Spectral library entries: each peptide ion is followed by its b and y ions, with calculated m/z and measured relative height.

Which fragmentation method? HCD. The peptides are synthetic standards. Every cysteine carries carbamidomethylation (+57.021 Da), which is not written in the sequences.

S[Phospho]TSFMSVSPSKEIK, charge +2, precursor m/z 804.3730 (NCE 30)
m/z:974.552, intensity:10000, label:y9; m/z:788.451, intensity:8701, label:y7;
m/z:1105.592, intensity:5601, label:y10; m/z:701.419, intensity:4700, label:y6;
m/z:670.350, intensity:3401, label:y12^2; m/z:887.520, intensity:3401, label:y8;
m/z:260.197, intensity:3101, label:y2; m/z:626.834, intensity:2800, label:y11^2;
m/z:147.113, intensity:2500, label:y1; m/z:720.874, intensity:2100, label:y13^2;
m/z:1252.661, intensity:1700, label:y11; m/z:503.154, intensity:1400, label:b4;
m/z:269.053, intensity:1300, label:b2; m/z:356.085, intensity:700, label:b3;
m/z:389.239, intensity:700, label:y3; m/z:553.300, intensity:700, label:y10^2;
m/z:1348.549, intensity:700, label:b12; m/z:1461.633, intensity:700, label:b13;
m/z:487.779, intensity:500, label:y9^2; m/z:517.334, intensity:400, label:y4

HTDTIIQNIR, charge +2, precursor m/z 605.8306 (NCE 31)
m/z:972.547, intensity:10000, label:y8; m/z:1073.595, intensity:8799, label:y9;
m/z:239.114, intensity:6099, label:b2; m/z:857.520, intensity:3899, label:y7;
m/z:643.389, intensity:2800, label:y5; m/z:175.119, intensity:1600, label:y1;
m/z:530.305, intensity:1500, label:y4; m/z:756.473, intensity:1500, label:y6;
m/z:354.141, intensity:800, label:b3; m/z:568.273, intensity:700, label:b5;
m/z:402.246, intensity:600, label:y3; m/z:455.188, intensity:600, label:b4;
m/z:288.203, intensity:400, label:y2; m/z:681.357, intensity:400, label:b6;
m/z:809.415, intensity:300, label:b7

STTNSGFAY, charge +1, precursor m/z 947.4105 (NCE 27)
m/z:491.210, intensity:10000, label:b5; m/z:695.299, intensity:8550, label:b7;
m/z:766.337, intensity:6377, label:b8; m/z:253.118, intensity:5796, label:y2;
m/z:548.231, intensity:5073, label:b6; m/z:404.178, intensity:4639, label:b4;
m/z:544.240, intensity:4204, label:y5; m/z:759.331, intensity:4204, label:y7;
m/z:658.283, intensity:3623, label:y6; m/z:189.087, intensity:3188, label:b2;
m/z:400.187, intensity:2029, label:y3; m/z:182.081, intensity:1449, label:y1;
m/z:457.208, intensity:1449, label:y4; m/z:290.135, intensity:870, label:b3

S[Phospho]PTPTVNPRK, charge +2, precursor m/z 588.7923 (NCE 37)
m/z:811.478, intensity:10000, label:y7; m/z:406.243, intensity:2900, label:y7^2;
m/z:265.058, intensity:2700, label:b2; m/z:714.426, intensity:2500, label:y6;
m/z:514.310, intensity:2100, label:y4; m/z:613.378, intensity:1801, label:y5;
m/z:400.267, intensity:1500, label:y3; m/z:366.106, intensity:700, label:b3;
m/z:912.526, intensity:700, label:y8; m/z:456.767, intensity:300, label:y8^2;
m/z:147.113, intensity:200, label:y1; m/z:357.716, intensity:200, label:y6^2;
m/z:505.293, intensity:200, label:y9^2; m/z:303.214, intensity:100, label:y2

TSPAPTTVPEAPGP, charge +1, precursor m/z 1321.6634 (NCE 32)
m/z:270.145, intensity:10000, label:y3; m/z:567.277, intensity:4399, label:y6;
m/z:341.182, intensity:2400, label:y4; m/z:173.092, intensity:1000, label:y2;
m/z:755.393, intensity:1000, label:b8; m/z:666.346, intensity:600, label:y7;
m/z:116.071, intensity:500, label:y1; m/z:357.177, intensity:500, label:b4;
m/z:454.230, intensity:400, label:b5; m/z:656.325, intensity:400, label:b7;
m/z:555.277, intensity:300, label:b6; m/z:1052.526, intensity:300, label:b11;
m/z:965.494, intensity:200, label:y10; m/z:981.489, intensity:200, label:b10;
m/z:286.140, intensity:100, label:b3

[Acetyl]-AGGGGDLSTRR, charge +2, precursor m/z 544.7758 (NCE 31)
m/z:316.696, intensity:10000, label:y5^2; m/z:175.119, intensity:1500, label:y1;
m/z:488.252, intensity:1000, label:y10^2; m/z:374.209, intensity:800, label:y6^2;
m/z:228.098, intensity:600, label:b3; m/z:914.433, intensity:500, label:b10;
m/z:171.076, intensity:400, label:b2; m/z:285.119, intensity:400, label:b4;
m/z:459.741, intensity:400, label:y9^2; m/z:519.300, intensity:300, label:y4;
m/z:342.141, intensity:200, label:b5; m/z:402.720, intensity:200, label:y7^2;
m/z:431.230, intensity:200, label:y8^2; m/z:632.384, intensity:200, label:y5;
m/z:861.454, intensity:100, label:y8

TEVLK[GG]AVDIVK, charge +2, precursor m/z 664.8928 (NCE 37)
m/z:231.098, intensity:10000, label:b2; m/z:644.398, intensity:3899, label:y6;
m/z:330.166, intensity:3000, label:b3; m/z:886.536, intensity:3000, label:y7;
m/z:999.620, intensity:2400, label:y8; m/z:147.113, intensity:2300, label:y1;
m/z:474.292, intensity:1801, label:y4; m/z:246.181, intensity:1700, label:y2;
m/z:573.361, intensity:1400, label:y5; m/z:1098.688, intensity:1100, label:y9;
m/z:359.265, intensity:800, label:y3; m/z:500.313, intensity:800, label:y8^2;
m/z:443.771, intensity:400, label:y7^2; m/z:443.250, intensity:200, label:b4;
m/z:549.848, intensity:200, label:y9^2; m/z:756.425, intensity:200, label:b6;
m/z:970.520, intensity:200, label:b8; m/z:1227.731, intensity:100, label:y10

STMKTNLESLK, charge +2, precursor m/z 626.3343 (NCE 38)
m/z:147.113, intensity:10000, label:y1; m/z:804.446, intensity:6592, label:y7;
m/z:932.541, intensity:3845, label:y8; m/z:347.229, intensity:3516, label:y3;
m/z:189.087, intensity:3076, label:b2; m/z:703.398, intensity:2307, label:y6;
m/z:476.271, intensity:2087, label:y4; m/z:260.197, intensity:1648, label:y2;
m/z:589.356, intensity:1428, label:y5; m/z:1063.582, intensity:1318, label:y9;
m/z:663.313, intensity:1208, label:b6; m/z:776.397, intensity:879, label:b7;
m/z:466.774, intensity:769, label:y8^2; m/z:905.440, intensity:439, label:b8;
m/z:448.222, intensity:330, label:b4; m/z:532.294, intensity:330, label:y9^2